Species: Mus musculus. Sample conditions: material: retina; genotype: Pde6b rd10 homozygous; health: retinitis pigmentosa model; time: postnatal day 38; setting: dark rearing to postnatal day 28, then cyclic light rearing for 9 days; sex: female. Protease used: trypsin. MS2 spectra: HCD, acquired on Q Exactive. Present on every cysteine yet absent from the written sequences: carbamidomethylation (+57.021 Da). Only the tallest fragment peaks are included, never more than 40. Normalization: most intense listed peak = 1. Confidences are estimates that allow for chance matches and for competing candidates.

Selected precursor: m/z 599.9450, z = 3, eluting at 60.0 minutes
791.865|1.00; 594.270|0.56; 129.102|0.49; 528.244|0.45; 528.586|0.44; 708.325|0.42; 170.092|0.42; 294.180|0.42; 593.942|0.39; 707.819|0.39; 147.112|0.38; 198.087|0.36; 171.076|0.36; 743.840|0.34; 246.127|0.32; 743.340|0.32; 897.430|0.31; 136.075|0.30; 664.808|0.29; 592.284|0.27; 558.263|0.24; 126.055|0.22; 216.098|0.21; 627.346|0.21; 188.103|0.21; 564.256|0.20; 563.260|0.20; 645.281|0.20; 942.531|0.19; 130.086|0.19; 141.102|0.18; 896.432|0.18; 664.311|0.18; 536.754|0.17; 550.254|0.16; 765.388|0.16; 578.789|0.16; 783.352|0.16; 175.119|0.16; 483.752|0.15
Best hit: QSPASPDRDYSHYFK [99%]
Modified residues: none
Chemical formula: C80H112N22O26
Calculated mass: 1796.8118 Da
Error: +0.8 ppm
Explained intensity: 60%
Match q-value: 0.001
From protein: Keratin, type I cytoskeletal 15 (Krt15, Q61414)
Observed mass: 1796.813 Da
Order not shown by the fragments: Q1-S2, P6-D7, R8-Y13
Fragment matches: y13²⁺ (791.865); parent-NH3³⁺ (594.270); y1-H2O (129.102); y13³⁺ (528.244); y11²⁺+i (708.325); y2 (294.180); parent-H2O³⁺ (593.942); y11²⁺ (707.819); y1 (147.112); b2-H2O (198.087); y12²⁺+i (743.840); y12²⁺ (743.340); Y immonium (136.075); y8²⁺ (558.263); b2 (216.098); a2 (188.103); y1-NH3 (130.086); y10²⁺ (664.311); b6-H2O (550.254); y13-NH3²⁺ (783.352)